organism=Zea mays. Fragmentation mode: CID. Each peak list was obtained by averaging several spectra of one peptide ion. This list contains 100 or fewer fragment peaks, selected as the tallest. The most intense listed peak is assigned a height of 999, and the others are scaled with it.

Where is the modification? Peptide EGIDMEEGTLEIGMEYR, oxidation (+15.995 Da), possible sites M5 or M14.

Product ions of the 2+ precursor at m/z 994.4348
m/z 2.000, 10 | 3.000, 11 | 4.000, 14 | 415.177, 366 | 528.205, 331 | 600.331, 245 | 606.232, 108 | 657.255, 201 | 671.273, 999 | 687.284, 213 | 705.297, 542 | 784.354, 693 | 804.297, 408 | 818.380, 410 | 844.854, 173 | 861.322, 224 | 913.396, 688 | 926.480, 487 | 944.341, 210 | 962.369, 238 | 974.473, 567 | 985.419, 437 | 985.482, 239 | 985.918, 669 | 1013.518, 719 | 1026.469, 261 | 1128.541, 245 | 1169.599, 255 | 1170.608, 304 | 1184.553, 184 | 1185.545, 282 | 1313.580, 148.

Modification site M14, peptide EGIDMEEGTLEIGM(ox)EYR. What is seen for y(5) at 671.273, y(6) at 784.354 and y(7) at 913.396 fits M14 and does not fit M5.

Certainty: 0.99
Matched peaks: [(415.18, "b(4)"), (528.21, "b(5)-H2O"), (657.26, "b(6)-H2O"), (671.27, "y(5)"), (784.35, "y(6)"), (804.30, "b(7)"), (844.85, "y(14)++"), (861.32, "b(8)"), (913.40, "y(7)"), (944.34, "b(9)-H2O"), (962.37, "b(9)"), (985.42, "parent-H2O++"), (985.92, "parent-NH3++"), (1026.47, "y(8)"), (1184.55, "y(10)"), (1313.58, "y(11)")]